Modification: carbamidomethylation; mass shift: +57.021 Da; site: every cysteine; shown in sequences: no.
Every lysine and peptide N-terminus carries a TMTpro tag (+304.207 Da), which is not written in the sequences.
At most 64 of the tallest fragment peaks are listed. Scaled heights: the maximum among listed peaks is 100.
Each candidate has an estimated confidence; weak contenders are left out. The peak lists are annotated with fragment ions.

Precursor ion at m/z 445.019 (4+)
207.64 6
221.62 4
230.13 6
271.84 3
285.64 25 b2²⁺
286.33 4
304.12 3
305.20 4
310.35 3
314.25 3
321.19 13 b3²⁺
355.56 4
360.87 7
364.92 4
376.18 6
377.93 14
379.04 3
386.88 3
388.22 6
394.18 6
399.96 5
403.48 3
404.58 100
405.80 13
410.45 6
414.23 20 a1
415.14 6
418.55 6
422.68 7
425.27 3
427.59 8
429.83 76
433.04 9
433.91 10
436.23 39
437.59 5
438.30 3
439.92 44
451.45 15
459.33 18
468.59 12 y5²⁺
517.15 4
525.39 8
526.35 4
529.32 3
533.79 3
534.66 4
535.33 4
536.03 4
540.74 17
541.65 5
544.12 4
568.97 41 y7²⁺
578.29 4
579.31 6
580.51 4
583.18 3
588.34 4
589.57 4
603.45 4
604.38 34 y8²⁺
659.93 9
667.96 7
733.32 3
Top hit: HQASISELKR (0.99)
Modified residues: only the fixed ones
Calculated monoisotopic mass: 1776.0503 Da
Matched intensity: 20%
Backbone bonds with an ion: 3 of 9
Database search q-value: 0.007
From protein: Band 4.1-like protein 2 (EPB41L2, O43491)
Position in protein: 644-653
Order not shown by the fragments: H1-Q2, S4-I5, S6-R10

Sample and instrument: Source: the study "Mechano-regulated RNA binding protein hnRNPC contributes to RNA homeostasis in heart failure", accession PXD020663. The sample material stems from Homo sapiens. The protein sample was treated with trypsin for digestion. The mass spectrometer used was Orbitrap Fusion Lumos, with CID as the fragmentation method. MS2 resolution: low (0.5 m/z tolerance).